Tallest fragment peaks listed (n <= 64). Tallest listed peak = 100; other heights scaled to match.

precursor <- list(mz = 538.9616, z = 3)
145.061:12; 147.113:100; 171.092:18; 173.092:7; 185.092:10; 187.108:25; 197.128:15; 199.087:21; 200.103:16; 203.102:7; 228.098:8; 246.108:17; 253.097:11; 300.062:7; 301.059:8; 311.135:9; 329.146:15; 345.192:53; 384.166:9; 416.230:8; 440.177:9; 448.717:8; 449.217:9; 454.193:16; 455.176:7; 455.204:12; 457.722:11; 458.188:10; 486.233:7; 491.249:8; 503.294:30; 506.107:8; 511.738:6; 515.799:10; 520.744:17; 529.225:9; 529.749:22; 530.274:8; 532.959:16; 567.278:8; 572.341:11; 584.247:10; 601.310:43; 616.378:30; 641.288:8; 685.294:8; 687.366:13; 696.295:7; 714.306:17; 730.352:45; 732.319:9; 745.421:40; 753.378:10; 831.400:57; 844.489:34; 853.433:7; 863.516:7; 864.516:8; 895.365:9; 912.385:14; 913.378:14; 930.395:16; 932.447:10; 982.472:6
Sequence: QLDDLK[Carboxymethyl]VELSQLR (confidence 0.75)
Measured neutral mass: 1613.863 Da
What each peak is:
454.193: b4-H2O
455.176: b4-NH3
491.249: b8-H2O^2
503.294: y4
515.799: y8^2
532.959: parent-H2O^3
567.278: b5-H2O
572.341: y9^2
616.378: y5
687.366: y11^2
745.421: y6
753.378: b6-H2O
844.489: y7
853.433: b7-NH3
982.472: b8-NH3

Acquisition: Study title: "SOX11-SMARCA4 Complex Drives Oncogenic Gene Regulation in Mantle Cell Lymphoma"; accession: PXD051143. The biological source of the sample is Homo sapiens. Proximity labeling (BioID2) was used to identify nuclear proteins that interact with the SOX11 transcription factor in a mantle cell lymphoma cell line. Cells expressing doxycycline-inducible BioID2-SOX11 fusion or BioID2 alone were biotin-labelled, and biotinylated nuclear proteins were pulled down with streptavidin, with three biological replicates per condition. Sample conditions: strain: JVM2; material: nuclear protein extract; genotype: BioID2 only (control); treatment: doxycycline 0.1 ug/mL and biotin 50 uM; time: 24 h; extract: streptavidin pull-down of biotinylated proteins. Cleavage enzyme: trypsin. Mass spectrometer: Orbitrap Fusion Lumos. Fragmentation method: HCD.